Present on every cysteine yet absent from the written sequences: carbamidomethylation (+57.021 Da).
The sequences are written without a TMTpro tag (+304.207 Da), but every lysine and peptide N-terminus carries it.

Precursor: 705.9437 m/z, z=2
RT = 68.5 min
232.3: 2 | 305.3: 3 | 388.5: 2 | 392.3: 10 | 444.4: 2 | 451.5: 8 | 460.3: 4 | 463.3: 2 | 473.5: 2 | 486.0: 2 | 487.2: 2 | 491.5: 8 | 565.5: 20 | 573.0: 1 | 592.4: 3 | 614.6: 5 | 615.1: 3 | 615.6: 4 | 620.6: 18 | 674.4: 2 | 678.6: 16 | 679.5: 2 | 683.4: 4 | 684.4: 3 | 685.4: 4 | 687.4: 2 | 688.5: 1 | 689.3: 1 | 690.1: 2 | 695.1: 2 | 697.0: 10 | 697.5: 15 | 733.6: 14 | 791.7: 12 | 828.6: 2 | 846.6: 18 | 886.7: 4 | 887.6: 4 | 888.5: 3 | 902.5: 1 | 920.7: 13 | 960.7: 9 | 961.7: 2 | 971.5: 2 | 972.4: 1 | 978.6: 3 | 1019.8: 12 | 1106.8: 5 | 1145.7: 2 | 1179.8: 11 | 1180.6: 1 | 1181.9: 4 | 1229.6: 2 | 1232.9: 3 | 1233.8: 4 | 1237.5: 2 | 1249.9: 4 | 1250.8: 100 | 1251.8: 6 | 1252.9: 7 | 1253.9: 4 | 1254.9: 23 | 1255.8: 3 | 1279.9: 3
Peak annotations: b1+ (392.3), y1+ (451.5), b2-H2O+ (473.5), b2+ (491.5), y2+ (565.5), a3+ (592.4), b3+ (620.6), y3+ (678.6), y3+ 13C (679.5), p-H2O++ (697.0), b4+ (733.6), y4+ (791.7), b5-H2O+ (828.6), b5+ (846.6), y5+ (920.7), b6+ (960.7), b6+ 13C (961.7), y6+ (1019.8)
Candidate: SVEIINK
Certainty: confident, 98%
PTMs: only the fixed ones | Error: -0.8 ppm | Share of listed intensity explained: 40% | Cleavages seen: 6 of 6 | Observed mass: 1409.873 Da

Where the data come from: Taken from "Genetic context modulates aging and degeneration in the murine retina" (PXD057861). Sample species: Mus musculus. Protein digestion was performed with trypsin. The spectra come from Orbitrap Eclipse, and fragmentation was by CID. Fragment masses are of low resolution, good to about 0.5 m/z.